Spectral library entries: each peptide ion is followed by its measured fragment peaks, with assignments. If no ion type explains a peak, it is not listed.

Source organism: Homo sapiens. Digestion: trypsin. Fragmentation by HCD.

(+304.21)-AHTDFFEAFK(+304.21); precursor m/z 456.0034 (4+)
110.0713 (0.05) H immonium
120.0806 (1.00) F immonium
257.1595 (0.07) b2++
277.1180 (0.01) FE internal
298.6785 (0.02) b3-H2O++
299.6989 (0.02) y2++
305.2151 (0.04) tag ion
307.6835 (0.05) b3++
348.1548 (0.01) FEA internal
356.1918 (0.09) b4-H2O++
365.1967 (0.57) b4++
376.2525 (0.07) b1
429.7255 (0.03) b5-H2O++
438.7310 (0.20) b5++
451.3209 (0.38) y1
512.2644 (0.04) b6++
512.7664 (0.04) b6++ 13C
513.3107 (0.05) b2
576.7867 (0.03) b7++
577.2866 (0.04) b7++ 13C
598.3887 (0.09) y2
669.4250 (0.02) y3
729.3851 (0.06) b4
848.4612 (0.01) a5
876.4538 (0.02) b5
Estimated probability: 0.99

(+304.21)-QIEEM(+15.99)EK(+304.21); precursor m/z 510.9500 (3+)
241.0816 (0.07) EE-H2O internal
243.1344 (0.04) IE internal
249.0907 (0.02) EM(+15.99)-CO internal
259.0744 (0.10) EM(+15.99)-H2O internal
259.0923 (0.05) EE internal
277.0848 (0.08) EM(+15.99) internal
281.6812 (0.03) y2-H2O++
305.2151 (0.15) tag ion
405.2795 (0.13) a1
433.2744 (1.00) b1
451.3211 (0.57) y1
518.3624 (0.12) a2
529.3307 (0.03) b2-NH3
546.3578 (0.50) b2
562.3528 (0.21) y2-H2O
580.3632 (0.45) y2
647.4059 (0.05) a3
663.3993 (0.09) y3-CH4SO
675.3999 (0.34) b3
727.3981 (0.05) y3
776.4457 (0.06) a4
786.4355 (0.04) b4-H2O
792.4453 (0.07) y4-CH4SO
804.4423 (0.22) b4
Estimated probability: 0.99

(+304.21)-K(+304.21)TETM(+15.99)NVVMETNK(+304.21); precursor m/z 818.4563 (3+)
305.2147 (0.76) tag ion
369.2625 (0.14) b1++
451.3208 (1.00) y1
484.3052 (0.31) b3++
534.8312 (0.42) b4++
565.3633 (0.90) y2
608.3491 (0.18) b5++
665.3687 (0.60) b6++
665.8704 (0.66) b6++ 13C
666.4149 (0.97) y3
714.9037 (0.38) b7++
715.4070 (0.42) b7++ 13C
737.5181 (0.21) b1
764.4399 (0.18) b8++
764.9395 (0.24) b8++ 13C
795.4532 (0.75) y4
926.4926 (0.68) y5
1025.5582 (0.34) y6
1026.5634 (0.36) y6 13C
Estimated probability: 0.99

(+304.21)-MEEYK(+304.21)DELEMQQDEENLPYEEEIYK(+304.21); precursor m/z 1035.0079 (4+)
136.0755 (0.12) Y immonium
233.1283 (0.28) PY-CO internal
241.0817 (0.10) EE-H2O internal
245.0766 (0.06) DE internal
259.0923 (0.10) EE internal
261.1233 (0.20) PY internal
293.1128 (0.04) EY internal
305.2152 (0.07) tag ion
370.1236 (0.04) EEE-H2O internal
388.1342 (0.05) EEE internal
390.1659 (0.21) PYE internal
436.2561 (0.06) b1
451.3214 (0.52) y1
519.2080 (0.18) PYEE internal
565.3005 (0.04) b2
614.3844 (1.00) y2
645.3578 (0.10) b5++
648.2497 (0.21) PYEEE internal
687.8583 (0.06) y8++
694.3422 (0.07) b3
702.8704 (0.20) b6++
727.4682 (0.27) y3
761.3402 (0.06) PYEEEI internal
767.3922 (0.30) b7++
823.9340 (0.29) b8++
856.5107 (0.14) y4
857.4055 (0.04) b4
888.4554 (0.58) b9++
944.9720 (0.04) b10-H2O++
953.9756 (0.31) b10++
985.5525 (0.11) y5
1018.0046 (0.28) b11++
1082.0350 (0.13) b12++
1114.5992 (0.07) y6
1131.0356 (0.04) b13-NH3++
1139.5475 (0.18) b13++
1204.0690 (0.10) b14++
1268.5885 (0.15) b15++
1316.6106 (0.05) b16-H2O++
1325.6123 (0.29) b16++
1374.7112 (0.25) y8
1382.1559 (0.11) b17++
1404.7257 (0.04) b6
Estimated probability: 0.99